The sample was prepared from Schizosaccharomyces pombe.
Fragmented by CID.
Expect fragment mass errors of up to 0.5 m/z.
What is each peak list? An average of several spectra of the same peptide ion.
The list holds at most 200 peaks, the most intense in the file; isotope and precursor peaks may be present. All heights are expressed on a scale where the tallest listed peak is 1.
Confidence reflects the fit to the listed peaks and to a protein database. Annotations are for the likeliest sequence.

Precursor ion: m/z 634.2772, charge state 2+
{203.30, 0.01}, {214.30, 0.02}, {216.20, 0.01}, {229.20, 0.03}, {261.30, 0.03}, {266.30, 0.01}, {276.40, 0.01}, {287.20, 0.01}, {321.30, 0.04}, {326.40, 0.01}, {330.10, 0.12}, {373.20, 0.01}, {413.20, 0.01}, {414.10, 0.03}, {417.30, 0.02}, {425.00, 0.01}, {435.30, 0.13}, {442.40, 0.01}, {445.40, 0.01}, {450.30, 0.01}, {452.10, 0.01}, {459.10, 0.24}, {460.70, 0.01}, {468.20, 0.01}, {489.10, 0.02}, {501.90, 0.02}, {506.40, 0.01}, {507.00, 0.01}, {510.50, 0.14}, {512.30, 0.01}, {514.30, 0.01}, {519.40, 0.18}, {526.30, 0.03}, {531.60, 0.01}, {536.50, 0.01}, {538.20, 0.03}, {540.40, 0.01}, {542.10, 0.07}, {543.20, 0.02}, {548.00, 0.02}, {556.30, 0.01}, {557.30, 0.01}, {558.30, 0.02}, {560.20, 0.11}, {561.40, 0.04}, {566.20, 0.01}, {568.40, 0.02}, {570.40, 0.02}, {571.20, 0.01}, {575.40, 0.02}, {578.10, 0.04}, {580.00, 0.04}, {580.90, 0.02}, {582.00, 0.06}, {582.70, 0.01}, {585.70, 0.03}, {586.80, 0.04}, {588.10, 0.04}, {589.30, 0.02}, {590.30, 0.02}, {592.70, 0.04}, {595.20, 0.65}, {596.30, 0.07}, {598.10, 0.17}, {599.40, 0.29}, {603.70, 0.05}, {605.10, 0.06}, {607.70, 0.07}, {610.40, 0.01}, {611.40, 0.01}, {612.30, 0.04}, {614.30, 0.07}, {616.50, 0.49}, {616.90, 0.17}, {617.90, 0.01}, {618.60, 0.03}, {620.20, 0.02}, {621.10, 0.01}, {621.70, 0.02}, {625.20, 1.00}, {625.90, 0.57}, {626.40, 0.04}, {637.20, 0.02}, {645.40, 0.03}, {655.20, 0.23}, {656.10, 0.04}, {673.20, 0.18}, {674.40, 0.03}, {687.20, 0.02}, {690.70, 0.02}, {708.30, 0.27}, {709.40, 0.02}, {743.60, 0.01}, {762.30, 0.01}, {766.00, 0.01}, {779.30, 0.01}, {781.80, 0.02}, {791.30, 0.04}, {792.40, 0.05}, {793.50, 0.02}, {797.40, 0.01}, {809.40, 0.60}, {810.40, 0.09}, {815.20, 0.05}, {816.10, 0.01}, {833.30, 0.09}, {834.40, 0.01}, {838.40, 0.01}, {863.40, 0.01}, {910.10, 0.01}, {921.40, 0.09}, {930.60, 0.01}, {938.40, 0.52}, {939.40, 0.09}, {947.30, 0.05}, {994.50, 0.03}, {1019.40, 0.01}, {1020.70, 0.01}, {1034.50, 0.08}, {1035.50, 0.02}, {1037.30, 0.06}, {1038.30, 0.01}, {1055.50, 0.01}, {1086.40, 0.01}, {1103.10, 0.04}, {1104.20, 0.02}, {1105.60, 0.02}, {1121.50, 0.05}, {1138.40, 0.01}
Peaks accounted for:
ion	m/z
y4	435.30
y5	595.20
y6	708.30
y7	809.40
y8	938.40
y9²⁺	519.40
b3	330.10
b4	459.10
b5	560.20
b6	673.20
b7	833.30
b8	947.30
b9	1034.50
b10	1121.50
y5-NH3	578.10
y7-H2O	791.30
y7-NH3	792.40
y8-NH3	921.40
b5-H2O	542.10
b6-H2O	655.20
b7-H2O	815.20
p-H2O²⁺	625.20
b5-H2O iso1	543.20
y5 iso1	596.30
b6-H2O iso1	656.10
y6 iso1	709.40
y7-NH3 iso1	793.50
y7 iso1	810.40
b7-H2O iso1	816.10
b7 iso1	834.40
y8 iso1	939.40
b9 iso1	1035.50
Candidates:
* DDVETLC[Carbamidomethyl]NSSK 99%
Modified residues: carbamidomethylation on C7; Molecular formula: C49H82N14O23S; Theoretical neutral mass: 1266.5398 Da; Backbone bonds with an ion: 9 of 10; Protein match: Vacuolar protein-sorting protein bro1 (bro1, O13783); Residues: 540-550